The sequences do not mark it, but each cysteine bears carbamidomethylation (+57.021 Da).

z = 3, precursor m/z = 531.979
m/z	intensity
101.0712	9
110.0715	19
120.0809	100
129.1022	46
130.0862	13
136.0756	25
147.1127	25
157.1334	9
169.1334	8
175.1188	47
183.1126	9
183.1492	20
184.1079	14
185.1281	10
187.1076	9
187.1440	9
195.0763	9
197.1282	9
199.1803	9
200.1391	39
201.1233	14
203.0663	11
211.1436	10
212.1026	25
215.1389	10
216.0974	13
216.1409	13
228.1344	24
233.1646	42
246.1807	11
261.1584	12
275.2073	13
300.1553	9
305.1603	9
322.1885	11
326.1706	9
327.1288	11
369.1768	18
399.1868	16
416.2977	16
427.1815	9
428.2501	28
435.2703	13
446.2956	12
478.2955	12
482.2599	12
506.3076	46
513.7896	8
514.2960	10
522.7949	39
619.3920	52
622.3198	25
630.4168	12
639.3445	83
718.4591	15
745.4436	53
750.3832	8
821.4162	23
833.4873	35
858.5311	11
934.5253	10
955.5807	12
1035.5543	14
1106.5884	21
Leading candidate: KIADPNPLDALSIVK
Estimated probability: 99%
Other contenders: n/a
Mods: none
Elemental formula: C72H124N18O22
Monoisotopic mass: 1592.9138 Da
Matched intensity: 30%
Cleavages seen: 9 of 14
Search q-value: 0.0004
Neutral mass: 1592.915 Da
Stretches of unproven order: K1-D4, P5-N6, S12-I13
Peaks accounted for: 129.1022 (y1-H2O) | 130.0862 (y1-NH3) | 147.1127 (y1) | 215.1389 (y4-NH3^2+) | 246.1807 (y2) | 300.1553 (internal IAD) | 326.1706 (internal PLD) | 327.1288 (internal DPN) | 428.2501 (b4) | 446.2956 (y4) | 478.2955 (y9^2+) | 622.3198 (b6-NH3) | 630.4168 (y6) | 639.3445 (b6) | 745.4436 (y7) | 858.5311 (y8) | 955.5807 (y9) | 1035.5543 (b10)

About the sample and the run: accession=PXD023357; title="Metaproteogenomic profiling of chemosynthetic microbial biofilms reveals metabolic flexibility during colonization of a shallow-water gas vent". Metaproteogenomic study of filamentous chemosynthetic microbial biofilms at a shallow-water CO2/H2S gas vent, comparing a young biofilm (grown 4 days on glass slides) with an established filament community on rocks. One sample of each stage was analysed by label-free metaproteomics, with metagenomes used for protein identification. Conditions of this sample: organism: microbial mat metagenome (Epsilon- and Gammaproteobacteria); material: filamentous microbial biofilm; setting: shallow-water marine gas vent, about 3 m depth; extract: total protein, Laemmli buffer and urea, in-gel trypsin digest; method: label-free nanoLC-MS/MS, C18, Q Exactive HF, data-dependent acquisition. The enzyme used for digestion was trypsin.